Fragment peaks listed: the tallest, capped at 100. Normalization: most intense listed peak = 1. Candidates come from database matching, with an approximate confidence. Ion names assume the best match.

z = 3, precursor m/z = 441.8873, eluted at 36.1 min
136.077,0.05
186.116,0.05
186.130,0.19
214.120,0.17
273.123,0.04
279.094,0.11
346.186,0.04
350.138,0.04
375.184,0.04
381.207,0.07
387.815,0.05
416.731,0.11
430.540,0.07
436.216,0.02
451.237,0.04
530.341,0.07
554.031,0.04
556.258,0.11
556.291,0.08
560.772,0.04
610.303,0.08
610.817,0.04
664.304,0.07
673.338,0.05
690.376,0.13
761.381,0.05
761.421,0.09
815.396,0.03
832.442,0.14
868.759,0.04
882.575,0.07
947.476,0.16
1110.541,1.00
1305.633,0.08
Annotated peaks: 136.077 imm(Y), 214.120 b2, 350.138 int YDA, 381.207 y7++, 416.731 y8++, 436.216 parent-NH3+++, 530.341 y5, 673.338 y6-NH3, 690.376 y6, 761.421 y7, 832.442 y8, 947.476 y9, 1110.541 y10
Proposed sequence: NVYDAAC[Carbamidomethyl]AGVKR (high)
Modified residues: carbamidomethylation on C7
Formula: C55H90N18O18S
Precursor error: -0.0 ppm
Intensity explained: 61%
Cleavages seen: 6 of 11
Precursor neutral mass: 1322.640 Da
Stretches of unproven order: N1-V2, A8-R12

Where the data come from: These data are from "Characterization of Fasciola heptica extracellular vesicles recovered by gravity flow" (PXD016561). The sample derives from Fasciola hepatica. Sample conditions: material: extracellular vesicles from excretory-secretory products; time: adult stage, 5 h culture; extract: gravity flow dialysis isolation. Enzyme used for proteolysis: trypsin.